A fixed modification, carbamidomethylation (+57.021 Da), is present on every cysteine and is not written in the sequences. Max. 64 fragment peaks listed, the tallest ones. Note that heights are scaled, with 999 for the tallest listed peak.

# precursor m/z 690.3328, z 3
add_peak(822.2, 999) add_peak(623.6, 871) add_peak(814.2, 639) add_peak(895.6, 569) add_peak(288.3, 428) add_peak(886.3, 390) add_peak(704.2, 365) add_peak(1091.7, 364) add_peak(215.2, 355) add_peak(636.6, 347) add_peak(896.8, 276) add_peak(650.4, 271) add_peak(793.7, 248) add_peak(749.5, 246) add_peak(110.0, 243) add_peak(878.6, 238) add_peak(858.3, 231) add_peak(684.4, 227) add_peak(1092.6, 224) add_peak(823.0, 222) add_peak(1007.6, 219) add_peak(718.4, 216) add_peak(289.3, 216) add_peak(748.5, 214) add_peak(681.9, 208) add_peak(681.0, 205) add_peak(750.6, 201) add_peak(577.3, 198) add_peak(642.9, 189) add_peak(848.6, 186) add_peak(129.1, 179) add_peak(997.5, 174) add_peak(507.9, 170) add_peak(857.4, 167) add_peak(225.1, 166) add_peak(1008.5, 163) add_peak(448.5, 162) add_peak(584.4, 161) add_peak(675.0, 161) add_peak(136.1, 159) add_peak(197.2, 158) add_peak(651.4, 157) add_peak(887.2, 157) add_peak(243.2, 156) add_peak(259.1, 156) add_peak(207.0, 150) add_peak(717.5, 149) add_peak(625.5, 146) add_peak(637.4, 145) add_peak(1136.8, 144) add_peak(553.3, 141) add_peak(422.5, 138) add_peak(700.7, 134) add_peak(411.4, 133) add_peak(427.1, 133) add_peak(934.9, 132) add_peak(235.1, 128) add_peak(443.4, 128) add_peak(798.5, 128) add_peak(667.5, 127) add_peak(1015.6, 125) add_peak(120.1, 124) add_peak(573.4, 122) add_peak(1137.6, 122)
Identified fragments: 110.0 [imm. H], 136.1 [imm. Y], 427.1 [b6], 448.5 [y9++], 553.3 [y5], 573.4 [y11++], 623.6 [y19+++], 636.6 [b14++], 684.4 [p-H2O+++], 704.2 [b9], 793.7 [y15++], 798.5 [y8], 822.2 [y16++], 857.4 [y17++], 886.3 [y18++], 895.6 [y9], 896.8 [y9 M+1], 934.9 [y19++], 1015.6 [y10-NH3]
Peptide call: SGGPGAGGYYGLHPTGSPSPPR - secure, 99%
PTMs: none; Calculated mass: 2067.9763 Da; Precursor error: +0.2 ppm; Bond coverage: 10 of 21; Source protein: RNA recognition motif-containing protein (TGME49_217540, A0A125YG07); Taxon: Toxoplasma gondii; Precursor neutral mass: 2067.977 Da; Order taken from the database: S1-G3, G8-Y9, Y10-G11, L12-H13, T15-S17, P18-R22

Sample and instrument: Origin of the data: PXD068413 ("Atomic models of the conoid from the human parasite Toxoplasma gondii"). The sample was prepared from Toxoplasma gondii. Peptides were generated by digestion with trypsin. Recorded on Orbitrap Eclipse. Fragment masses are of low resolution, good to about 0.5 m/z.